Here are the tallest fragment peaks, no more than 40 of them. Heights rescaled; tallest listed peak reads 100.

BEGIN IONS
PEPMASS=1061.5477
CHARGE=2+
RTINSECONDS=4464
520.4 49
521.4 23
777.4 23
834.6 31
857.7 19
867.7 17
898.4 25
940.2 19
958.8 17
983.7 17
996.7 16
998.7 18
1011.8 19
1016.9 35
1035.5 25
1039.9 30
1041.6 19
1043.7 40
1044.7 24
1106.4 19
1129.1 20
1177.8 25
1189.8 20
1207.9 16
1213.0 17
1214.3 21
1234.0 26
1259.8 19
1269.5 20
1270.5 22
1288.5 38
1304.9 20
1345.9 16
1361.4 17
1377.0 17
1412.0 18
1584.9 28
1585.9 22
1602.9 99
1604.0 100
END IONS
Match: TIEAWMTVENIGSGIPLYK
Match probability: 60%
Precursor neutral mass: 2121.081 Da
Assigned peaks: 520.4: y4, 521.4: y4 isotope, 777.4: y7, 834.6: y8, 1270.5: b11-H2O, 1288.5: b11, 1345.9: b12, 1584.9: b15-H2O, 1585.9: b15-H2O isotope, 1602.9: b15, 1604.0: b15 isotope

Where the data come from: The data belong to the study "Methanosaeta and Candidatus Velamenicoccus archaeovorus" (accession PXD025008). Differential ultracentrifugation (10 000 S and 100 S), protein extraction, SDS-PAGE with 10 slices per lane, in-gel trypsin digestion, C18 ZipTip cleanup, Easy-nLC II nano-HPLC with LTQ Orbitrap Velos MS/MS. Recorded for this sample: run type: fraction series; organism: Methanosaeta and Candidatus Velamenicoccus archaeovorus (enrichment culture); material: cells; medium: methanogenic medium with limonene as carbon source; extract: 10 000 S pellet (10kS cells); fraction: gel slice 01. The proteins had been digested by trypsin. Note that the data were acquired on LTQ Orbitrap Velos with CID fragmentation. Expect fragment mass errors of up to 0.5 m/z.